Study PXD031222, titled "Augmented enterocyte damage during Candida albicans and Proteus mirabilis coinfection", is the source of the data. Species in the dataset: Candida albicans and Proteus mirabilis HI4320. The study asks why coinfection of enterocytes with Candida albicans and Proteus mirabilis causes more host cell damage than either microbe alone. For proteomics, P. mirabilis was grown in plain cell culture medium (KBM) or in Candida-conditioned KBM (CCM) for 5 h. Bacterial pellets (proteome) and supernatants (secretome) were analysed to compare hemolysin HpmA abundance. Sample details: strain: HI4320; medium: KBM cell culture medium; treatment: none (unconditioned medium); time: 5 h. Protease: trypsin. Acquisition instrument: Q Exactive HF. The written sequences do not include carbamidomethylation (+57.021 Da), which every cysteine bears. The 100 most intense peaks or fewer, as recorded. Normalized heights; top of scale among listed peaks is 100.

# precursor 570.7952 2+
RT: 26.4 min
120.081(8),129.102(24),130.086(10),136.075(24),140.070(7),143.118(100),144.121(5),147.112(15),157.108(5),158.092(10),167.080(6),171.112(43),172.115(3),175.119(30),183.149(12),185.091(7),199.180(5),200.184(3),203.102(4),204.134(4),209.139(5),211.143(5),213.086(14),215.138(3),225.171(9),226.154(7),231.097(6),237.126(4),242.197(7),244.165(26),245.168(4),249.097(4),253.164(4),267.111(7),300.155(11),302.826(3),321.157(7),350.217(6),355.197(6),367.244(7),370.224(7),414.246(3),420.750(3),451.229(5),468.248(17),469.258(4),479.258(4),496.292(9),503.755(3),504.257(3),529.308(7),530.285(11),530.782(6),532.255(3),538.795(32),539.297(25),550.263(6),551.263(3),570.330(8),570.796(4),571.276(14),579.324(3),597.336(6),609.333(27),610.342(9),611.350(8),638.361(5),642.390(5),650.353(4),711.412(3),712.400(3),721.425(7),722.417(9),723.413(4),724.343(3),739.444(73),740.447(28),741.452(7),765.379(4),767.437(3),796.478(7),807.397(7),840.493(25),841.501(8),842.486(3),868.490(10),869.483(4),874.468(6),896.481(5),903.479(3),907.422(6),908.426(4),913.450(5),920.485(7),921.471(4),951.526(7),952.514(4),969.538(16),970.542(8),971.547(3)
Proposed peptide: RLM[Oxidation]DLGTYR
Reliability: 0.90
Formula: C48H81N15O15S; Precursor error: +0.1 ppm; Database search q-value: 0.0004; From protein: Small ribosomal subunit protein uS13 (rpsM, B4F1K6); Protein's organism: Proteus mirabilis; Observed mass: 1139.576 Da
Annotated peaks:
mz,ion
136.075,Imm-Y
157.108,y1-H2O
158.092,y1-NH3
175.119,y1
242.197,a2
253.164,b2-NH3
321.157,y2-NH3
504.257,a4
532.255,b4
538.795,prec-CH4SO²⁺
539.297,prec-CH4SO²⁺ 13C
570.796,prec²⁺
609.333,y5
610.342,y5 13C
638.361,b6-CH4SO
807.397,y7-CH4SO
920.485,y8-CH4SO
Probable second peptide in the scan: GLETPLREPK/2 at m/z 570.32, with y1 147.112, b2 171.112, y2 244.165, b3 300.155, y4 529.308, y5 642.390, y6 739.444, b7 767.437, y7 840.493, b8 896.481, y8 969.538